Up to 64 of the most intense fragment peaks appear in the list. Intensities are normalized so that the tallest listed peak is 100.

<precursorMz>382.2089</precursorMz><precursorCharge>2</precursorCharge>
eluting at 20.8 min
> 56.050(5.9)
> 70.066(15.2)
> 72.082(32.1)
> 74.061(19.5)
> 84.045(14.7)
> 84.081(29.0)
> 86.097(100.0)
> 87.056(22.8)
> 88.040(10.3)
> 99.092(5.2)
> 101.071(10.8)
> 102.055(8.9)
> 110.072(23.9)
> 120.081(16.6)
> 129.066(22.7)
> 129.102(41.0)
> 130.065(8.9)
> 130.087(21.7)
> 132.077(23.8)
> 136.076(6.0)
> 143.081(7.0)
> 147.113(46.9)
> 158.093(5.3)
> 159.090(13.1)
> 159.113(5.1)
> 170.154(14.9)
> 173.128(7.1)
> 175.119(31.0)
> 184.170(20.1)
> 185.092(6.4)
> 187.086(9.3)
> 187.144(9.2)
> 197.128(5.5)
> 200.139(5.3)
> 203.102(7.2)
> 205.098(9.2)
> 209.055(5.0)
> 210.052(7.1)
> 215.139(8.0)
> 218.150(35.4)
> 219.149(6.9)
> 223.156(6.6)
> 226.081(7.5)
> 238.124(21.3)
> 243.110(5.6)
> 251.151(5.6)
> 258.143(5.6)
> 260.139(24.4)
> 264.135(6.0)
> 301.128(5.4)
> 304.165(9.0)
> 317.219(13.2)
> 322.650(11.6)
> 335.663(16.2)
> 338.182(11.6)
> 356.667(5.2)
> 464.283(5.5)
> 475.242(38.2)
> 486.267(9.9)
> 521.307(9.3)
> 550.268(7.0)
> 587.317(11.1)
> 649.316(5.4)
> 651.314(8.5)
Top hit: NQGFVAK, confident
PTMs: none | Chemical formula: C34H54N10O10 | Matched intensity: 34% | Bond coverage: 5 of 6 | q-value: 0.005 | Source protein: Uncharacterized protein (CELE_F18C5.10, Q8MQ73) | Protein positions: 37-43 | Taxon: Caenorhabditis elegans
Fragment ions: 72.082: immonium V, 84.045: immonium Q-NH3, 84.081: immonium K-NH3, 87.056: a1, 101.071: immonium Q, 120.081: immonium F, 129.102: y1-H2O, 130.087: y1-NH3, 147.113: y1, 200.139: y2-H2O, 218.150: y2, 226.081: b2-NH3, 243.110: b2, 304.165: internal GFV, 317.219: y3, 464.283: y4, 521.307: y5

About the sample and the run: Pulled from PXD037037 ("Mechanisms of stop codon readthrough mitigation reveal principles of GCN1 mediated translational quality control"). The study's record names Caenorhabditis elegans and Homo sapiens. The protease used was trypsin. The fragmentation method was HCD, and the measurements were made on Q Exactive HF.